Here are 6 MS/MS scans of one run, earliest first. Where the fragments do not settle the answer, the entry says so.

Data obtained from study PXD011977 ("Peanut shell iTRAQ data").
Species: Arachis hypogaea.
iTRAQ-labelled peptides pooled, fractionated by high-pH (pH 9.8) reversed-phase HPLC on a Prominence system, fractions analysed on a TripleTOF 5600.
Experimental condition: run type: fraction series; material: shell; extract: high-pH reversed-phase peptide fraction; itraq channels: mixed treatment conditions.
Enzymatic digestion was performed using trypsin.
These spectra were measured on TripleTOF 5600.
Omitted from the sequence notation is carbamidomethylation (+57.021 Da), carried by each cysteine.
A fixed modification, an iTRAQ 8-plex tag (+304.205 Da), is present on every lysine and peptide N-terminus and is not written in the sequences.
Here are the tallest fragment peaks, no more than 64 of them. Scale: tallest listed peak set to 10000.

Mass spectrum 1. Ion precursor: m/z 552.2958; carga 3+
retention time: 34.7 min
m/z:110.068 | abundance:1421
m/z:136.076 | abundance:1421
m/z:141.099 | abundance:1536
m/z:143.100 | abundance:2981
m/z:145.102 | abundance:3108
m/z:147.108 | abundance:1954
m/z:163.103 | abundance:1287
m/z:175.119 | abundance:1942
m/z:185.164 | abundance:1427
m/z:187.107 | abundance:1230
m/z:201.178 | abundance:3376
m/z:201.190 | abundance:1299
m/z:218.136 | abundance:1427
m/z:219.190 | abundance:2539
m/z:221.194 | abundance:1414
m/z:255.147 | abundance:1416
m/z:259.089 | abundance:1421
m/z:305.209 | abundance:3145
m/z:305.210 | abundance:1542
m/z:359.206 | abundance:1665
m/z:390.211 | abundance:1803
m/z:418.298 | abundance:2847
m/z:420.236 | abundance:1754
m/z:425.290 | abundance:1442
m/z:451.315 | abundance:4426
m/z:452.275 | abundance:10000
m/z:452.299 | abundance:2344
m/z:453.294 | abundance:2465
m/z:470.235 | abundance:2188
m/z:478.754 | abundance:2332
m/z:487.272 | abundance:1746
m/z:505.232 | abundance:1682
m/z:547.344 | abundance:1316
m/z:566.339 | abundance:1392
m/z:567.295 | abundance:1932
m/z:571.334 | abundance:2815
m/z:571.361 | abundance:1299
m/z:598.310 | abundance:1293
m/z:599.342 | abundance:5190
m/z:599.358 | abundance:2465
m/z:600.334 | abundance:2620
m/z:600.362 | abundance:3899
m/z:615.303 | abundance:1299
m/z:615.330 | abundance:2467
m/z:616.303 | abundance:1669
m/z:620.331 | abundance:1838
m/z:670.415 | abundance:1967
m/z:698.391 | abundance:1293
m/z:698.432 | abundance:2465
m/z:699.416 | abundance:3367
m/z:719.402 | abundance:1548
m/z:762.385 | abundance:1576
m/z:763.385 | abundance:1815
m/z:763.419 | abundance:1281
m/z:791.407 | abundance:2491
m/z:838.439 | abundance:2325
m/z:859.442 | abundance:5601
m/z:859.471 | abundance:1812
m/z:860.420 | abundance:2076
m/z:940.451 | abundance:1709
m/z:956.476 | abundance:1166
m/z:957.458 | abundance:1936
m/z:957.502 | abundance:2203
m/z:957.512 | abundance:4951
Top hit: FFVPPFQQSPR at M+1 - 85%
Peak assignments:
m/z 175.119: y1
m/z 359.206: y3
m/z 615.330: y5
m/z 762.385: y6
m/z 859.442: y7
m/z 956.476: y8
m/z 478.754: y8++
m/z 452.275: b1
m/z 599.342: b2
m/z 255.147: y2-NH3
m/z 470.235: y4-NH3
m/z 571.361: a2
m/z 670.415: a3
m/z 305.210: whole tag
m/z 763.385: y6 isotope

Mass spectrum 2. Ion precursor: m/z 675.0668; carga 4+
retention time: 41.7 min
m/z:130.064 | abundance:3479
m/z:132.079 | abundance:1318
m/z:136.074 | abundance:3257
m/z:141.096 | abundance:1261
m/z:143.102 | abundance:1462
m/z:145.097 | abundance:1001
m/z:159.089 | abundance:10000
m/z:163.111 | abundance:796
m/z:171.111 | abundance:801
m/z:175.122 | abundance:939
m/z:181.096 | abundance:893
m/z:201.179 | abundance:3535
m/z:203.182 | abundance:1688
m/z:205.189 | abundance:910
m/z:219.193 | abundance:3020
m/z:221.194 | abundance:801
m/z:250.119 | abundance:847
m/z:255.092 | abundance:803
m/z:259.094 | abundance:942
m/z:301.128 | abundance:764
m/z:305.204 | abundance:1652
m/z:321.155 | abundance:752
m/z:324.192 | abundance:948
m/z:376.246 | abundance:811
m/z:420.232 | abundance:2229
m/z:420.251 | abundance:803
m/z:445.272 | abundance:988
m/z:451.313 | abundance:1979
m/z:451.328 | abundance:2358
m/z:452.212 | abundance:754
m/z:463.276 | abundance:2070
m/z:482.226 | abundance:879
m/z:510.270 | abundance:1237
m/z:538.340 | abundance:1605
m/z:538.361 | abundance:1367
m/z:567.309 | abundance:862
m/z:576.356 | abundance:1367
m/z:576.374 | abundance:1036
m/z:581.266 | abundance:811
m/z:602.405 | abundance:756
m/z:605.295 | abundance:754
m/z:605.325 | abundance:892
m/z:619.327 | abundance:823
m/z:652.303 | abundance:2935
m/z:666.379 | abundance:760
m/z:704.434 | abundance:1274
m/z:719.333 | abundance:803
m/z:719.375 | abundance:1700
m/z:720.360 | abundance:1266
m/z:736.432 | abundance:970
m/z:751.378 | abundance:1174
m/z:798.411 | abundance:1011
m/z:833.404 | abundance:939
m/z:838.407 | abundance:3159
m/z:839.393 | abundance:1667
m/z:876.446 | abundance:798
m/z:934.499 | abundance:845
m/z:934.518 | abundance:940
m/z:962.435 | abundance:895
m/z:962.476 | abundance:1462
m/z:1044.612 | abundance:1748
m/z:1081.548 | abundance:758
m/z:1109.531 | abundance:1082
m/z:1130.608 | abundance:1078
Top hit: N[Deamidated]GQNWGFPTYNWEEMSK - 65%
Peak assignments:
m/z 451.313: y1
m/z 538.340: y2
m/z 420.232: b1
m/z 605.325: b3
m/z 719.375: b4
m/z 962.476: b6
m/z 1109.531: b7
m/z 605.295: y7-H2O++
m/z 136.074: immonium Y
m/z 159.089: immonium W

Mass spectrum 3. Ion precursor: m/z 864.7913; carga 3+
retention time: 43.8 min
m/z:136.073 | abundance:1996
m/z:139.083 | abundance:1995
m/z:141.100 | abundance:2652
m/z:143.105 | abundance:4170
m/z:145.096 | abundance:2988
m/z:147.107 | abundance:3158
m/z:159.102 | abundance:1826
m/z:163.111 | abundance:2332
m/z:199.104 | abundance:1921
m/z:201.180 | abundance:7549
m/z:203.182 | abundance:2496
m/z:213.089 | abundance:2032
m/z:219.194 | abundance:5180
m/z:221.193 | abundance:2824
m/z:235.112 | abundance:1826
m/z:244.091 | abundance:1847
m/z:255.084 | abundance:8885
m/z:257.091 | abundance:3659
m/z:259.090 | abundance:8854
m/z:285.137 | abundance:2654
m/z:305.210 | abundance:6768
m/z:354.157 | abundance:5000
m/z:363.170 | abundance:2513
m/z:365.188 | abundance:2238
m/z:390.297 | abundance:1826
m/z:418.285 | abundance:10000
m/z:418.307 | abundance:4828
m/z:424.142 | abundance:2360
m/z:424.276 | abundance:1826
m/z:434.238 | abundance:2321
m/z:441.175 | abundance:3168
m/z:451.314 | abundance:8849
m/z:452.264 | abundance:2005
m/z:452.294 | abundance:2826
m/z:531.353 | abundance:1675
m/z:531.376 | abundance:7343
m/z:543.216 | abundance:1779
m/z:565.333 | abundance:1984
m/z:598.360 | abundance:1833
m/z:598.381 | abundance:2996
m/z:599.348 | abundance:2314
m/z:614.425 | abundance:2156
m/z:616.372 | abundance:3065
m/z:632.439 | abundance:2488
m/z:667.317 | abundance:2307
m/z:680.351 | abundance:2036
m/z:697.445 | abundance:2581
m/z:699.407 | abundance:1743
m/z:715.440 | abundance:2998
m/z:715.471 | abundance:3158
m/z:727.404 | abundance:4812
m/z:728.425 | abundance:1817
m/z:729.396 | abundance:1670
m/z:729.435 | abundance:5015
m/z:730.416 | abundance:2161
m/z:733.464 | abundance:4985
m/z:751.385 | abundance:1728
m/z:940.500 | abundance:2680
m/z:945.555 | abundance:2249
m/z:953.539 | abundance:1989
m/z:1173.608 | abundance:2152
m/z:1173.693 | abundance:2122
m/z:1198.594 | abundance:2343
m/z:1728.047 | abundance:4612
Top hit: LLTTPN[Deamidated]NDFDADQLMFK - 40%; alternatively LLTTPNNDFDADQLMFK at M+1 - 30%; alternatively LLTTPNN[Deamidated]DFDADQLMFK - 5%
A deamidated peptide is hard to tell from a heavier isotope of the unmodified one.
Peak assignments, taking the likeliest candidate:
m/z 451.314: y1
m/z 598.381: y2
m/z 729.435: y3
m/z 418.285: b1
m/z 531.376: b2
m/z 632.439: b3
m/z 733.464: b4
m/z 945.555: b6
m/z 953.539: y5-NH3
m/z 614.425: b3-H2O
m/z 715.471: b4-H2O
m/z 390.297: a1
m/z 305.210: whole tag

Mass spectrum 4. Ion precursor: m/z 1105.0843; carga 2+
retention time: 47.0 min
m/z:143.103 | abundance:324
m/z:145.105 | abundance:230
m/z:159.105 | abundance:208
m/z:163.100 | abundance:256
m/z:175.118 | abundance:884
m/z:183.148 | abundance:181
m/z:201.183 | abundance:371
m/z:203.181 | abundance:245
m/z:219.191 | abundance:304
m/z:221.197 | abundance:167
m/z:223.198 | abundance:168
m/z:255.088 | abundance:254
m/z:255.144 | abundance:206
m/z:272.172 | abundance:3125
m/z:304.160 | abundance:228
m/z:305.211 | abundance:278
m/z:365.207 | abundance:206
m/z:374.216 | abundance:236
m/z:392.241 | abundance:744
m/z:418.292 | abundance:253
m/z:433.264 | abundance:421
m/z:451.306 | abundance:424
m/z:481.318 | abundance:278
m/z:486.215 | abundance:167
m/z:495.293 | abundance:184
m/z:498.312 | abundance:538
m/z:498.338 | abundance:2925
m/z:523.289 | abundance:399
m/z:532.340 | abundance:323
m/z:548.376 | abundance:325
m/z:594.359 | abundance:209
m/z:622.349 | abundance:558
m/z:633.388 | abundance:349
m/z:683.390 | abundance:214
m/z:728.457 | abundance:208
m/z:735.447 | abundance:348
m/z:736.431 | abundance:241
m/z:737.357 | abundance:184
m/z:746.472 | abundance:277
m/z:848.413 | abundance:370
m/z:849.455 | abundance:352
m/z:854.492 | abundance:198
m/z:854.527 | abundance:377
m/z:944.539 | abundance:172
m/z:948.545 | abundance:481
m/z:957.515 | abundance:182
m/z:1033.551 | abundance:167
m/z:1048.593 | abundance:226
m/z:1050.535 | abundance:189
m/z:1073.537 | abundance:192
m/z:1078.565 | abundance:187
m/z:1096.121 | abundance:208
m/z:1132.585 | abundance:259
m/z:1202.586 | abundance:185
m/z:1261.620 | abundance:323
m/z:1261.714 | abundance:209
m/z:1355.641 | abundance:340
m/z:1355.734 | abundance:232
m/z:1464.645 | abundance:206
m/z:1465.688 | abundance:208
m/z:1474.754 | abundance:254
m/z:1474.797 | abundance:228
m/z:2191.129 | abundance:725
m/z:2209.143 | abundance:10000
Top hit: SMVINVEYN[Deamidated]QLDPLLR - 90%
Peak assignments:
m/z 175.118: y1
m/z 498.338: y4
m/z 854.492: y7
m/z 1132.585: y9
m/z 1261.620: y10
m/z 1474.754: y12
m/z 392.241: b1
m/z 523.289: b2
m/z 622.349: b3
m/z 735.447: b4
m/z 948.545: b6
m/z 481.318: y4-NH3
m/z 495.293: a2
m/z 594.359: a3
m/z 305.211: whole tag

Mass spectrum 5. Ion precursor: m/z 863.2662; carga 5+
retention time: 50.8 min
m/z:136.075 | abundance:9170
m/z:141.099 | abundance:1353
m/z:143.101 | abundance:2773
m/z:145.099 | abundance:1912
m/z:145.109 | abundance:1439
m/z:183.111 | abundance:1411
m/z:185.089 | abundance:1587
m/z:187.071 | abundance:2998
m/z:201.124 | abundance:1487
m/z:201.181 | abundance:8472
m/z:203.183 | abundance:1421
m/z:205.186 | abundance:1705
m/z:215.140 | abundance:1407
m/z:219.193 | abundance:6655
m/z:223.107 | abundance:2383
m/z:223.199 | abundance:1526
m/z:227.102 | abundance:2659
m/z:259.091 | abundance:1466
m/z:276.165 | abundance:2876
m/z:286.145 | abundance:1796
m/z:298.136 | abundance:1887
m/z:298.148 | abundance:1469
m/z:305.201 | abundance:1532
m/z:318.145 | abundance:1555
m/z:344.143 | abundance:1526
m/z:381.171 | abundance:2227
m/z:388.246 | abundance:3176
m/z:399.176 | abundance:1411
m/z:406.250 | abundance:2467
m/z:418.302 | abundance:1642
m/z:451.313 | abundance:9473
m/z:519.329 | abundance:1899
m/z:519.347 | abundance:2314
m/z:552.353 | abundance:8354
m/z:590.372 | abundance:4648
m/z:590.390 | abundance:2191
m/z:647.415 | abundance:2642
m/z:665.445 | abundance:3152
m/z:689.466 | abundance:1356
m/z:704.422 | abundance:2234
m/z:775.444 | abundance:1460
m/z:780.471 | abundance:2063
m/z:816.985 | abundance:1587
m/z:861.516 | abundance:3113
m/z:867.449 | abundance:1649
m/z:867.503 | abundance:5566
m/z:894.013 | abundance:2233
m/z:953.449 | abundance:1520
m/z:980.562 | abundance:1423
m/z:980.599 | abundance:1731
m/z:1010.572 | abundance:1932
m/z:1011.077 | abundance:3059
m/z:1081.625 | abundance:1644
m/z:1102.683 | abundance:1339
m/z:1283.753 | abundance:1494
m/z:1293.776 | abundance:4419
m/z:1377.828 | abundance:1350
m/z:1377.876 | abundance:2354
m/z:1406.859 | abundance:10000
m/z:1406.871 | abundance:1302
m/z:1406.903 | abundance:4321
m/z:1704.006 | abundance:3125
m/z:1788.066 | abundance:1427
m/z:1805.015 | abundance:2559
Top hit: TIAVGDKLPEATFSYLDDAGEVQTTTISDLTK - 90%
Peptide ends: one end was not made by the enzyme
Peak assignments:
m/z 451.313: y1
m/z 552.353: y2
m/z 665.445: y3
m/z 780.471: y4
m/z 867.503: y5
m/z 980.599: y6
m/z 1081.625: y7
m/z 1283.753: y9
m/z 406.250: b1
m/z 519.347: b2
m/z 590.390: b3
m/z 1293.776: b7
m/z 647.415: b7++
m/z 1406.871: b8
m/z 816.985: b10++
m/z 1704.006: b11
m/z 1805.015: b12
m/z 1788.066: b12-NH3
m/z 894.013: b12-H2O++
m/z 1011.077: b14-H2O++
m/z 298.136: int PEA
m/z 344.143: int LDD
m/z 704.422: int VGDK
m/z 136.075: immonium Y

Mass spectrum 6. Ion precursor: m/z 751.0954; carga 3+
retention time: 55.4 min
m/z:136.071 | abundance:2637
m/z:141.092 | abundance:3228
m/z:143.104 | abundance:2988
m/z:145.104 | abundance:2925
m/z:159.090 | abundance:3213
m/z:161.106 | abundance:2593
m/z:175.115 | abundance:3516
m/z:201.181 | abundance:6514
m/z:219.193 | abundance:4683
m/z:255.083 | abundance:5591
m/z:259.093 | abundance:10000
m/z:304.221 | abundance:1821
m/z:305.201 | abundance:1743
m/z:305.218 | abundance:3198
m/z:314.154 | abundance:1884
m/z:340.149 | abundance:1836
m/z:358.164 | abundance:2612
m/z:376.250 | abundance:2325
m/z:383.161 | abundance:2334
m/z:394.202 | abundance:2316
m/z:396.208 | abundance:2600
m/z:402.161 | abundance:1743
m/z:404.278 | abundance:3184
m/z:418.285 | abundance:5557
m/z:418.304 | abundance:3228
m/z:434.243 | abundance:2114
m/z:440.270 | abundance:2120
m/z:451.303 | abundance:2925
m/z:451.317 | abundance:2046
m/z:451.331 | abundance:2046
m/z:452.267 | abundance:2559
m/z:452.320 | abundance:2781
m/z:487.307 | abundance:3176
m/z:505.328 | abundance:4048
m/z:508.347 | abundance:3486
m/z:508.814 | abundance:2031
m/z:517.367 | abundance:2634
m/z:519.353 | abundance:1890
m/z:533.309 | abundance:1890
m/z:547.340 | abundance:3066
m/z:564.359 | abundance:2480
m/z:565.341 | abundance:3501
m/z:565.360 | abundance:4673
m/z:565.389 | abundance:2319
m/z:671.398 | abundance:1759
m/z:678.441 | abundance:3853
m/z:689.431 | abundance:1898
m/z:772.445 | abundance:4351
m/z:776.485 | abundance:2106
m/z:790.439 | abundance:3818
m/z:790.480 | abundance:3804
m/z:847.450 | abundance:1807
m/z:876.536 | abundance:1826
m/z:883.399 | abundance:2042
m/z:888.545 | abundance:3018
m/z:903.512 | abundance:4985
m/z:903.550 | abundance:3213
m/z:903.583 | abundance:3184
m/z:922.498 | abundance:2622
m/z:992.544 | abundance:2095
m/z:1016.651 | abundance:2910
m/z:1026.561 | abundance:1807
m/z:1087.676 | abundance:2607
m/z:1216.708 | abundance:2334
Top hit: LSPSTLLAELN[Deamidated]EIGGK - 80%; alternatively LSPSTLLAELNEIGGK at M+1 - 15%
A deamidated peptide is hard to tell from a heavier isotope of the unmodified one.
Peak assignments, taking the likeliest candidate:
m/z 451.317: y1
m/z 508.347: y2
m/z 565.360: y3
m/z 678.441: y4
m/z 922.498: y6
m/z 418.304: b1
m/z 505.328: b2
m/z 903.550: b6
m/z 1087.676: b8
m/z 1216.708: b9
m/z 671.398: b4-H2O
m/z 772.445: b5-H2O